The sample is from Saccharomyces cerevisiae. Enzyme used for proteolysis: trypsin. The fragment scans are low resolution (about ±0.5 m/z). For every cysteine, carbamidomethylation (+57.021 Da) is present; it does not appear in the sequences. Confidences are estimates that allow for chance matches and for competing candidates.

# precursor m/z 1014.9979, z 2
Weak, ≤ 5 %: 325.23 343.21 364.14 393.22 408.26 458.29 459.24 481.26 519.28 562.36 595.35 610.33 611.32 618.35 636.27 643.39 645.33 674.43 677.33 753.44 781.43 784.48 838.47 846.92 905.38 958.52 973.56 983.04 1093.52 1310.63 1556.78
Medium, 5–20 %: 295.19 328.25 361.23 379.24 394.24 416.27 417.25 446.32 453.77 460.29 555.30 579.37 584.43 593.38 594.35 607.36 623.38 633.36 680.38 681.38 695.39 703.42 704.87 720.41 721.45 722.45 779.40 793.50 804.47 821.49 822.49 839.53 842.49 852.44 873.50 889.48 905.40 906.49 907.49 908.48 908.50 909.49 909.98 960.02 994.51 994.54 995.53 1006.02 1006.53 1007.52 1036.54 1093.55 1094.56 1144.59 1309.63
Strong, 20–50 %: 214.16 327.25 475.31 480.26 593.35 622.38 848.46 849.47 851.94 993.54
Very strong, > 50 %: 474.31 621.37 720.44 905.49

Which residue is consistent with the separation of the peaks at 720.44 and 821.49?
The distance between the peaks is 101.05, which fits the residue mass of threonine (T), 101.05.

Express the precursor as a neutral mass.
Subtract 1.00728 from the m/z and multiply the result by 2: 2027.981 Da.

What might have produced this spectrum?
NVIFFVTDGMGPASLSM(ox)AR
Estimated confidence: 99%

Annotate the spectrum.
393.22 y(3)
480.26 y(4)
593.35 y(5)
680.38 y(6)
848.46 y(8)
905.49 y(9)
1036.54 y(10)
1093.55 y(11)
1309.63 y(13)
704.87 y(14)(2+)
851.94 y(16)(2+)
214.16 b(2)
327.25 b(3)
474.31 b(4)
621.37 b(5)
720.44 b(6)
821.49 b(7)
993.54 b(9)
703.42 b(6)-17
804.47 b(7)-17
446.32 a(4)
793.50 a(7)
1006.02 p-18(2+)
475.31 b(4) iso1
481.26 y(4) iso1
622.38 b(5) iso1
721.45 b(6) iso1
849.47 y(8) iso1
906.49 y(9) iso1
994.51 b(9) iso1
1094.56 y(11) iso1
1310.63 y(13) iso1

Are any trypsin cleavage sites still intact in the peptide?
Missed sites: 0.

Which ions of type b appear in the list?
b2, b3, b4, b5, b6, b7 and b9.

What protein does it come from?
Repressible alkaline phosphatase (PHO8, P11491), residues 68 to 86.

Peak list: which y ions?
y3, y4, y5, y6, y8, y9, y10, y11, y13, y14 and y16.